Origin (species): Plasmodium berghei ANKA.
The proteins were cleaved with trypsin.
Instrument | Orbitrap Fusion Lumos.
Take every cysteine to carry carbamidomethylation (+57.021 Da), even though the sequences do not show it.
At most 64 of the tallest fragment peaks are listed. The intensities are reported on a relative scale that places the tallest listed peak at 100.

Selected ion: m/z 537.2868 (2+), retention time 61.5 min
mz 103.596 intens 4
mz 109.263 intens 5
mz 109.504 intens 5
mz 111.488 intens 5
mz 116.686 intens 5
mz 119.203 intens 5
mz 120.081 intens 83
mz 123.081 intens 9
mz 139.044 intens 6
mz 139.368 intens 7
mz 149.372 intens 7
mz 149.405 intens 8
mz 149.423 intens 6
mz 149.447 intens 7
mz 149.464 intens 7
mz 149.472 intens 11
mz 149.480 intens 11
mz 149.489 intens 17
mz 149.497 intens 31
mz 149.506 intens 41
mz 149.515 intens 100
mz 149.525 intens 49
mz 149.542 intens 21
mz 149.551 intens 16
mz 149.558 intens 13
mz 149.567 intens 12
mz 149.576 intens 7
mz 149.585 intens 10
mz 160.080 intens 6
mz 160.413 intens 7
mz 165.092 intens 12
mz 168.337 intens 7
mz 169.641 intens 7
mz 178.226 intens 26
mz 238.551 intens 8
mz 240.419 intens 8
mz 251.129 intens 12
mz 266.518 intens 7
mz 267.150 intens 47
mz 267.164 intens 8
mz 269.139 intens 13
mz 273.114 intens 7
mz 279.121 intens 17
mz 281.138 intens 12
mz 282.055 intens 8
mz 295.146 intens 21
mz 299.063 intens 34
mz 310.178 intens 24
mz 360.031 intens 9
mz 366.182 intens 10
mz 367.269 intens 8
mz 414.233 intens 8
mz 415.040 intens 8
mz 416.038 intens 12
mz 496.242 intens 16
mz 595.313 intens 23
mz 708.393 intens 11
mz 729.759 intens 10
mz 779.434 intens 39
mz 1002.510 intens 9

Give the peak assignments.
- imm(F), 120.081
- a(2), 267.150
- b(2), 295.146
- y(2), 310.178
- b(3), 366.182
- y(4), 496.242
- y(5), 595.313
- y(6), 708.393
- y(7), 779.434

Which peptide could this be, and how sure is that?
{"FFAIVGEYK": "secure, 99%"}

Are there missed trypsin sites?
No missed sites.

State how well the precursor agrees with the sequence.
Taking 537.2869 as the calculated m/z, the error equals -0.3 ppm.

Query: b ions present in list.
b2 and b3.